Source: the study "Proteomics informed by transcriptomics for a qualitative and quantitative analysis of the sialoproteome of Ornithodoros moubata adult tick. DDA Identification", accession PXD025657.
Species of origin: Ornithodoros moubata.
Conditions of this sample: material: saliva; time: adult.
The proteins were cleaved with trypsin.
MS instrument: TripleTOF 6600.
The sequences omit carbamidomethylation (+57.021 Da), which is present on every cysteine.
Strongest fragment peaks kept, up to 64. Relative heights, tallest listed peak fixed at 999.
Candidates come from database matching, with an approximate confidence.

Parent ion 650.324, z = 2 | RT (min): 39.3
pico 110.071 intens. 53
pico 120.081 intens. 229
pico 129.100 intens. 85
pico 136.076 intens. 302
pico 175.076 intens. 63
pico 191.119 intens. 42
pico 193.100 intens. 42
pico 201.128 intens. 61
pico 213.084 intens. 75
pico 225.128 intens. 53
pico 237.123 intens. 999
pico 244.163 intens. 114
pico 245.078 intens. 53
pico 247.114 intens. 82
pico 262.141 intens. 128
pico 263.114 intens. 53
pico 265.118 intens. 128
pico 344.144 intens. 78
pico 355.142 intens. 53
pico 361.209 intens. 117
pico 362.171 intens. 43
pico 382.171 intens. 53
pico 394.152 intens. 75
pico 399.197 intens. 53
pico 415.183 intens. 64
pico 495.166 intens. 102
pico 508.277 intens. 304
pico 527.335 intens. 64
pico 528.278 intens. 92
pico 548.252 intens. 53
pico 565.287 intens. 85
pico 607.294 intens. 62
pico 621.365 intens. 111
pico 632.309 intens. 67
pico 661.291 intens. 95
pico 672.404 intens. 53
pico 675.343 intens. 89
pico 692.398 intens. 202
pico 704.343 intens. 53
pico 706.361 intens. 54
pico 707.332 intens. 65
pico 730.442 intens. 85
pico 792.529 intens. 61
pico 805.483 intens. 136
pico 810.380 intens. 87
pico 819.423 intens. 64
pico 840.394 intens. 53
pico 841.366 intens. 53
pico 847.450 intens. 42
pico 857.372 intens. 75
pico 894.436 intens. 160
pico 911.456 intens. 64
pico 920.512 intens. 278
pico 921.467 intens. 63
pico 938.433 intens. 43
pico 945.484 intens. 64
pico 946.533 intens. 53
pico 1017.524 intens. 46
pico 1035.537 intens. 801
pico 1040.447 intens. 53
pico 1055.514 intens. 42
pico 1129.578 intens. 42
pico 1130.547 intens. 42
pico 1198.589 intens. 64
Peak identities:
y2: 262.141
y3: 361.209
y4: 508.277
y5: 621.365
y6: 692.398
y7: 805.483
y8: 920.512
y9: 1035.537
y10: 1198.589
b2: 265.118
b4: 495.166
y9-H2O: 1017.524
b6-H2O: 661.291
a2: 237.123
DDL internal: 344.144
FVD internal: 362.171
DDLA internal: 415.183
imm F: 120.081
imm Y: 136.076
Hits: {"TYDDLAIFVDK": "99%"}
PTMs: none
Molecular formula: C60H90N12O20
Calculated mass: 1298.6394 Da
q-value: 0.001
Residues the ladder does not order: D10-K11